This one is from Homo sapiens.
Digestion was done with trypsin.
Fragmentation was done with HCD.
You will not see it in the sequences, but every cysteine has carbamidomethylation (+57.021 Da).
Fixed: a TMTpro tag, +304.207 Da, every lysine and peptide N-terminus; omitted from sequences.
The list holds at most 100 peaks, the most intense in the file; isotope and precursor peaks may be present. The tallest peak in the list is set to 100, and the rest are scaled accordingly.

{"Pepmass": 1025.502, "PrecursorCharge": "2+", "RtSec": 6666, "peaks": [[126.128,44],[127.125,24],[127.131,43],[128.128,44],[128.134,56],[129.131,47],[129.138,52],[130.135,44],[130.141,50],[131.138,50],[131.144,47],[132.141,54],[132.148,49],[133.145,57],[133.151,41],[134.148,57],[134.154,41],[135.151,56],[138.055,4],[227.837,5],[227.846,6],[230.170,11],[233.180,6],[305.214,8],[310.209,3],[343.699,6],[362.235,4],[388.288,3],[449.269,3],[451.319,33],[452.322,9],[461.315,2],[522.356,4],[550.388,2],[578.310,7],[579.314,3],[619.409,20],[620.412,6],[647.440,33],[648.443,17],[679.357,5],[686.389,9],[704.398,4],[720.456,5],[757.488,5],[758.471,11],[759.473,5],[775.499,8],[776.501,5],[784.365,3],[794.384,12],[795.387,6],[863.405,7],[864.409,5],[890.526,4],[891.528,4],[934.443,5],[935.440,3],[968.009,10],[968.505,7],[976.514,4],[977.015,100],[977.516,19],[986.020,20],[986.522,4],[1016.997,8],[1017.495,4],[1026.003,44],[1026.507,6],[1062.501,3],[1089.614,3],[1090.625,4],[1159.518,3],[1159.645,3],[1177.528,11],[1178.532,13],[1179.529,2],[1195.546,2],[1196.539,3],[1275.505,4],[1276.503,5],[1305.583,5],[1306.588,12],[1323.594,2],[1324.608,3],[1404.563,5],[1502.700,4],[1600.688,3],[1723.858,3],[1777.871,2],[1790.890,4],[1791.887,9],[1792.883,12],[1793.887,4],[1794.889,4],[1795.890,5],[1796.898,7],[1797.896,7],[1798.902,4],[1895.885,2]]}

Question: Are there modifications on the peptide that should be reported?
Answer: Yes, the following: phosphorylation on S6.

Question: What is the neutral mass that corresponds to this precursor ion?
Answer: (m/z − 1.00728) × 2 = 2048.989 Da.

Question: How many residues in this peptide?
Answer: 13 residues.

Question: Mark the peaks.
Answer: 126.128 is reporter, 127.125 is reporter, 127.131 is reporter, 128.128 is reporter, 128.134 is reporter, 129.131 is reporter, 129.138 is reporter, 130.135 is reporter, 130.141 is reporter, 131.138 is reporter, 131.144 is reporter, 132.141 is reporter, 132.148 is reporter, 133.145 is reporter, 133.151 is reporter, 134.148 is reporter, 134.154 is reporter, 135.151 is reporter, 305.214 is whole tag, 362.235 is b1, 449.269 is b2, 451.319 is y1, 452.322 is y1 isotope, 550.388 is y2, 578.310 is b3, 579.314 is b3 isotope, 647.440 is y3, 648.443 is y3 isotope, 679.357 is b4, 757.488 is y4-H2O, 758.471 is y4-NH3, 759.473 is y4-NH3 isotope, 775.499 is y4, 776.501 is y4 isotope, 794.384 is b5, 795.387 is b5 isotope, 863.405 is b6-H3PO4, 864.409 is b6-H3PO4 isotope, 890.526 is y5, 934.443 is b7-H3PO4, 935.440 is b7-H3PO4 isotope, 976.514 is p-H3PO4^2, 1016.997 is p-NH3^2, 1017.495 is p-NH3^2 isotope, 1062.501 is b8-H3PO4, 1089.614 is y7, 1090.625 is y7 isotope, 1177.528 is b9-H3PO4, 1178.532 is b9-H3PO4 isotope, 1179.529 is b9-H3PO4 2nd isotope, 1275.505 is b9, 1276.503 is b9 isotope, 1305.583 is b10-H3PO4

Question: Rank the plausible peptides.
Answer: GSETDS[Phospho]AQDQPVK
Match confidence: 99%
Next best: -